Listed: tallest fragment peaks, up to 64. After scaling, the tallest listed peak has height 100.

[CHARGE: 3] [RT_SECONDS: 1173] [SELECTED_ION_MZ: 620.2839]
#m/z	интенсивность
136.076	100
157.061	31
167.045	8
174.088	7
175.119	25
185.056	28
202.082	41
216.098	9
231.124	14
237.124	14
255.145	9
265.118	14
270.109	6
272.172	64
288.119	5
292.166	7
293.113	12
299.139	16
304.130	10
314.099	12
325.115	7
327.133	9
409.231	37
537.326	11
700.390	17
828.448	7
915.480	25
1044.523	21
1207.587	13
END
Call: SNEGTYYESQYKHPR - 99%
PTMs: none | Chemical formula: C81H115N23O28 | Calculated monoisotopic mass: 1857.8282 Da | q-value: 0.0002 | Stretches of unproven order: S1-N2, E3-Y6
Peak annotations: 136.076 [immonium Y]; 174.088 [a2]; 175.119 [y1]; 185.056 [b2-NH3]; 202.082 [b2]; 216.098 [SQ internal]; 237.124 [TY-CO internal]; 255.145 [y2-NH3]; 265.118 [TY internal]; 270.109 [EGT-H2O internal]; 272.172 [y2]; 288.119 [EGT internal]; 292.166 [YK internal]; 293.113 [YE internal]; 299.139 [YY-CO internal]; 314.099 [b3-NH3]; 327.133 [YY internal]; 409.231 [y3]; 537.326 [y4]; 700.390 [y5]; 828.448 [y6]; 915.480 [y7]; 1044.523 [y8]; 1207.587 [y9]

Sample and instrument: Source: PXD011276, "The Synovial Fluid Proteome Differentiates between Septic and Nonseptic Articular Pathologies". Origin (species): Equus caballus. Sample details: material: synovial fluid; health: healthy; collection: post mortem, abattoir; extract: ProteoMiner low-abundance protein enrichment, on-bead tryptic digest. Protein cleavage by trypsin. Acquired on Q Exactive.